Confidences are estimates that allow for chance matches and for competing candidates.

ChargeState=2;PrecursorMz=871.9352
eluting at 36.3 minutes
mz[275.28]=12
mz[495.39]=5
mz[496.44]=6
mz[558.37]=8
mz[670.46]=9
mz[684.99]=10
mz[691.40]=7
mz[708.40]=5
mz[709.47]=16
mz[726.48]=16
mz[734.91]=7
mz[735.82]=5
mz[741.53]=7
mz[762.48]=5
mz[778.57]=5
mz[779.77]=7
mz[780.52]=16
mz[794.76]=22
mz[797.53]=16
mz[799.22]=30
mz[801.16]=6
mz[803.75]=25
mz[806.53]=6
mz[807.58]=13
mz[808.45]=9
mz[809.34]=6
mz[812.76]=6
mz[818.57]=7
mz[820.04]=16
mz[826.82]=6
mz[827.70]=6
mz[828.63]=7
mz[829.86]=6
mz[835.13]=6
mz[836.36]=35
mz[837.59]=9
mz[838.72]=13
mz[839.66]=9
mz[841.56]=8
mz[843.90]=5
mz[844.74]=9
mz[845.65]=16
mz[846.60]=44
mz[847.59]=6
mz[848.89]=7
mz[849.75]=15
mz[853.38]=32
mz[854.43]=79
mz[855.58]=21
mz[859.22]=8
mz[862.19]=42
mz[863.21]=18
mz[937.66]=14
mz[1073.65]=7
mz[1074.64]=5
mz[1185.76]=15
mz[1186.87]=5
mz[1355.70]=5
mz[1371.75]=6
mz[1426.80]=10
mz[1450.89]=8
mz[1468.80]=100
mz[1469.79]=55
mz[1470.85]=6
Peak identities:
- y6, 670.46
- y9 +PAV, 937.66
- y11 +FT, 1185.76
- y13 +AD, 1371.75
- y14 +P, 1468.80
- y14^2, 734.91
- y15^2 +H, 803.75
- b2 +HH, 275.28
- b5 +PAD, 558.37
- b7 +FT, 806.53
- b10 +PAV, 1073.65
- b13^2 +HAS, 684.99
- b15^2 +LD, 799.22
- y14-H2O, 1450.89
- y15-H2O^2, 794.76
- a7, 778.57
- b10 iso1, 1074.64
- y11 iso1, 1186.87
- y14 iso1, 1469.79
Proposed peptides:
#1 HHPADFTPAVHASLDK | 99%
Theoretical neutral mass: 1741.8536 Da
Cleavages seen: 8 of 15
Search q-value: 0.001
Residues whose order the peaks leave open: A4-D5, F6-T7, P8-V10, H11-S13, L14-D15

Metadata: Source organism: Mus musculus. Conditions of this sample: run type: fraction series; material: brain; extract: whole proteome, in-gel tryptic digest; fraction: 12. Protease used: trypsin. The instrument was LTQ Orbitrap, and the fragmentation method was CID. Fragment m/z values are accurate only to about 0.5.